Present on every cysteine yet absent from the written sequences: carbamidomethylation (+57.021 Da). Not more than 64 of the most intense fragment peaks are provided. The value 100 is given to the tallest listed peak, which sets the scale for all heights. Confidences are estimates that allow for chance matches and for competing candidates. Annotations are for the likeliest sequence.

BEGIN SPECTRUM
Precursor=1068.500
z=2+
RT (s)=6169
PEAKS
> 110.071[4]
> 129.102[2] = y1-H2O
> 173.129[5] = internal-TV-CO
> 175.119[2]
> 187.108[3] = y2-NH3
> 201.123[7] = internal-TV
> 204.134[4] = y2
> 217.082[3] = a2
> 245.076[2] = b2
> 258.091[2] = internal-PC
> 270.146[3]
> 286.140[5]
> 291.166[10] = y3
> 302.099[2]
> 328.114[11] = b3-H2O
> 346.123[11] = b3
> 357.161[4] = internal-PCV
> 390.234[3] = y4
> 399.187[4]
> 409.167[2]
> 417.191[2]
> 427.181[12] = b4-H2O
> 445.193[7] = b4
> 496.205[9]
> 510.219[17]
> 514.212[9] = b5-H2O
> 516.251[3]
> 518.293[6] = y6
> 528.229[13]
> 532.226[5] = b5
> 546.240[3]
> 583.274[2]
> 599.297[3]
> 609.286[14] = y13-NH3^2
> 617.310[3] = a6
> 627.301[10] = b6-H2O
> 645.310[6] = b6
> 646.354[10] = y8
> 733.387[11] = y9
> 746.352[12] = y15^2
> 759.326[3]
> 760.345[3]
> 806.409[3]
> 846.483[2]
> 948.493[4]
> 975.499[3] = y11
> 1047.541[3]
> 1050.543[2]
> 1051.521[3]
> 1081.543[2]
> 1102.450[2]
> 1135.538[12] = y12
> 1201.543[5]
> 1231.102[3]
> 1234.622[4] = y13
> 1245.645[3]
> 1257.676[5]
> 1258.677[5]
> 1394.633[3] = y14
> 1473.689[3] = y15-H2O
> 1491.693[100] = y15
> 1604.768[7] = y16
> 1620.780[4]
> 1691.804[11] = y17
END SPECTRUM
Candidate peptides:
1. EDTVSLPCVCELSGAGAVSGK, confident, 99%
Calculated mass: 2134.9875 Da; Intensity explained: 71%; From protein: Solute-binding component of ABC transporter (RL2844, Q1MFE0); Location: 28-48; Protein's organism: Rhizobium johnstonii; Measured neutral mass: 2134.985 Da; Peptide ends: one end was not made by the enzyme; Order not shown by the fragments: E1-D2, E11-L12, G14-A15, G16-A17, G20-K21

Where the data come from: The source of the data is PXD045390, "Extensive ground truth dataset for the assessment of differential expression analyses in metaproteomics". The digesting enzyme was trypsin. Fragmentation: HCD; instrument: Orbitrap Exploris 480.